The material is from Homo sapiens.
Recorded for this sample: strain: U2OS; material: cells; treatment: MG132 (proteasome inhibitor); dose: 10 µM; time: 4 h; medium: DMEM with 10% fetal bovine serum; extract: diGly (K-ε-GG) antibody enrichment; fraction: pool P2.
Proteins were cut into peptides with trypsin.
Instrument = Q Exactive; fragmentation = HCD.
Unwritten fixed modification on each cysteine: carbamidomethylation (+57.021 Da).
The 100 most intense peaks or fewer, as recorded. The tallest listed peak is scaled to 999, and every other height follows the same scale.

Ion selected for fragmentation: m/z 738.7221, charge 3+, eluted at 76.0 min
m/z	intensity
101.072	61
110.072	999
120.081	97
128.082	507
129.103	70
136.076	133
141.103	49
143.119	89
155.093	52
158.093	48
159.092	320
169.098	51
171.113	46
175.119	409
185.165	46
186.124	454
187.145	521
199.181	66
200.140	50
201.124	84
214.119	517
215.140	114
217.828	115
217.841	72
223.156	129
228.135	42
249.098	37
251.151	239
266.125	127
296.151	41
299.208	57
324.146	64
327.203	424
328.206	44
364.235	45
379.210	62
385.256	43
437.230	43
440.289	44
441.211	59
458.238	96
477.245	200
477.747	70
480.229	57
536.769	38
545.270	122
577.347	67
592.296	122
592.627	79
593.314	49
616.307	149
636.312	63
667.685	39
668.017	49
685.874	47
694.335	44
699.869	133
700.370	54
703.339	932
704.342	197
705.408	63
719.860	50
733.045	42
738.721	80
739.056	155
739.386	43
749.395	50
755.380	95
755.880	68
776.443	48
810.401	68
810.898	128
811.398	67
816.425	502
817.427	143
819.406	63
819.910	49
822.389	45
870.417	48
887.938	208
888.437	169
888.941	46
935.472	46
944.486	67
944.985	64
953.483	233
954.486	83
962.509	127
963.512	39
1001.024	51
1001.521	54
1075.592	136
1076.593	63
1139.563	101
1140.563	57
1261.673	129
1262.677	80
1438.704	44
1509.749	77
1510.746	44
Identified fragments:
101.072: Q immonium
110.072: H immonium
141.103: internal PA-CO
158.093: y1-NH3
159.092: W immonium
169.098: internal PA
175.119: y1
186.124: a2
201.124: internal IS
214.119: b2
223.156: internal LH-CO
251.151: internal LH
266.125: internal HQ
296.151: internal WH-CO
299.208: a3
324.146: internal WH
327.203: b3
328.206: b3 isotope
364.235: internal LLH
379.210: internal LHQ
437.230: internal IWH
440.289: b4
441.211: y4-NH3
458.238: y4
477.245: y9++
477.747: y9++ isotope
545.270: y5
577.347: b5
616.307: y6
667.685: y18+++
668.017: y18+++ isotope
699.869: b12++
700.370: b12++ isotope
703.339: y7
704.342: y7 isotope
705.408: b6
719.860: y13++
733.045: precursor-NH3+++
738.721: precursor+++
739.056: precursor+++ isotope
739.386: precursor+++ 2nd isotope
755.380: y14++
755.880: y14++ isotope
776.443: b7
810.401: y15-H2O++
810.898: y15-NH3++
811.398: y15-NH3++ isotope
816.425: y8
817.427: y8 isotope
819.406: y15++
819.910: y15++ isotope
887.938: y16++
888.437: y16++ isotope
888.941: y16++ 2nd isotope
935.472: y9-H2O
944.486: y17++
944.985: y17++ isotope
953.483: y9
954.486: y9 isotope
962.509: b9
963.512: b9 isotope
1001.024: y18++
1001.521: y18++ isotope
1075.592: b10
1076.593: b10 isotope
1139.563: y10
1140.563: y10 isotope
1261.673: b11
1262.677: b11 isotope
1438.704: y13
1509.749: y14
1510.746: y14 isotope
Potential peptides:
#1 NVLLHQAGEIWHISASPADR 99%
Modifications: none
Formula: C98H152N30O29
Theoretical neutral mass: 2213.1341 Da
Error: +4.7 ppm
Explained intensity: 79%
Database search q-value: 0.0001
Source protein: EARP and GARP complex-interacting protein 1 (EIPR1, Q53HC9)
Organism: Homo sapiens
Residues the ladder does not order: N1-V2, G8-E9, P17-D19